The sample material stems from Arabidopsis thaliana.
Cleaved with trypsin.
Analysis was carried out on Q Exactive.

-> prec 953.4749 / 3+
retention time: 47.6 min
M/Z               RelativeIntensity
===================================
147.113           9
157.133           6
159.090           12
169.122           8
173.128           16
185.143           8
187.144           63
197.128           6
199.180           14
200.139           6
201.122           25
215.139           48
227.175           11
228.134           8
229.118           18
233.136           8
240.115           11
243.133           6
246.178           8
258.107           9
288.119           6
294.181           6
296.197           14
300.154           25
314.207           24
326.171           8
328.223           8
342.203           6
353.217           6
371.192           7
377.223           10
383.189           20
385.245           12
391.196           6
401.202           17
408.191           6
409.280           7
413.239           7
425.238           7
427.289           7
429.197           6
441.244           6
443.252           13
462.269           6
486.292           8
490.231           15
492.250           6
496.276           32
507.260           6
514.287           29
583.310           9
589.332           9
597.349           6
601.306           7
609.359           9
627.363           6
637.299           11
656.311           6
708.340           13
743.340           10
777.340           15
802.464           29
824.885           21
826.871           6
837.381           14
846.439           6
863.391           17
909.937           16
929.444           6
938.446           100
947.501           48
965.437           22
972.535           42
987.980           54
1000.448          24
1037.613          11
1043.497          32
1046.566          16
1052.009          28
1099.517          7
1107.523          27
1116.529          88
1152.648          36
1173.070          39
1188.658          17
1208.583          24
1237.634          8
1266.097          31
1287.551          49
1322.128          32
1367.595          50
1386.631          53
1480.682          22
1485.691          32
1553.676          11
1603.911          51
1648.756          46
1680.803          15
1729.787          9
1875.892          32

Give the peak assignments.
y1 (147.11); int(VT-CO) (173.13); a2 (187.14); b2-H2O (197.13); int(IL-CO) (199.18); int(QV-CO) (200.14); int(VT) (201.12); b2 (215.14); int(IL) (227.18); int(QV) (228.13); int(LD) (229.12); int(IE) (243.13); y2 (246.18); int(EQ) (258.11); int(TAD) (288.12); int(LDA) (300.15); b3 (328.22); int(ILD) (342.20); int(IEQ) (371.19); y3 (377.22); int(GGIY) (391.20); int(ILDA) (413.24); b4-H2O (425.24); int(DAIE) (429.20); b4 (443.25); a5 (486.29); y4 (492.25); b5-H2O (496.28); b5 (514.29); b6-H2O (609.36); b6 (627.36); y14(2+) (743.34); y15(2+) (824.89); y8 (863.39); y17(2+) (909.94); y18-H2O(2+) (929.44); y18(2+) (938.45); y19(2+) (987.98); y9 (1000.45); y20-NH3(2+) (1043.50); y20(2+) (1052.01); y21-H2O(2+) (1107.52); y21(2+) (1116.53); y22(2+) (1173.07); y23(2+) (1208.58); y24(2+) (1266.10); y12 (1287.55); y13 (1386.63); y14 (1485.69); y15 (1648.76); y18 (1875.89)

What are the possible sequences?
* TILDAIEQVGGIYVVTADHGNAEDMVK | confident

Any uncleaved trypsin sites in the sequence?
Zero missed sites.